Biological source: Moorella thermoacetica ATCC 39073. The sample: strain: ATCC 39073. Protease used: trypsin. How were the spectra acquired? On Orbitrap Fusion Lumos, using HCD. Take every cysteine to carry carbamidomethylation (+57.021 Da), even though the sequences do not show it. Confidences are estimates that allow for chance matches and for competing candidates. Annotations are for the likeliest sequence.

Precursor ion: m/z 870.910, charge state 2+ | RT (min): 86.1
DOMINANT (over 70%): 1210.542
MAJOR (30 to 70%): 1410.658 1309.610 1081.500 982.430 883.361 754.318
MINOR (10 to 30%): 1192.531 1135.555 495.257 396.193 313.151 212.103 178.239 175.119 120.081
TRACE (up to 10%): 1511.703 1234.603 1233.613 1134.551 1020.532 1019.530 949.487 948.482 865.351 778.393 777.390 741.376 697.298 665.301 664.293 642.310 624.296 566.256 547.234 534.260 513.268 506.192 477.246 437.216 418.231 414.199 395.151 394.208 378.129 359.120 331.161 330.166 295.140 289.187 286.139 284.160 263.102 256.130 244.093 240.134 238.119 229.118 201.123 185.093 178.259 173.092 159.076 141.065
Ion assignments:
- 175.119: y1
- 437.216: y3
- 566.256: y4
- 697.298: y5
- 754.318: y6
- 883.361: y7
- 982.430: y8
- 1081.500: y9
- 1210.542: y10
- 1309.610: y11
- 1410.658: y12
- 1511.703: y13
- 159.076: b2
- 331.161: b4
- 865.351: y7-H2O
- 1192.531: y10-H2O
- 141.065: b2-H2O
- 212.103: b3-H2O
- 313.151: b4-H2O
- 414.199: b5-H2O
- 513.268: b6-H2O
- 642.310: b7-H2O
- 741.376: b8-H2O
- 173.092: internal-TA
- 201.123: internal-TV
- 229.118: internal-VE
- 286.139: internal-VEG
- 330.166: internal-TVE
- 120.081: immonium F
Sequence: GTATTVEVVEGMEFDR
Probability correct: 99%
Competing matches: n/a
Mods: none; Formula: C73H117N19O28S; Calculated mass: 1739.8036 Da; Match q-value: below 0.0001; Precursor neutral mass: 1739.805 Da; Stretches of unproven order: G1-T2, F14-D15
Probable second peptide in the scan: FDDQVDAGLIMDEAAK, charge 2, m/z 869.40; its peaks: b2 263.102, y3 289.187, b3 378.129, y4 418.231, b4 506.192, y6 664.293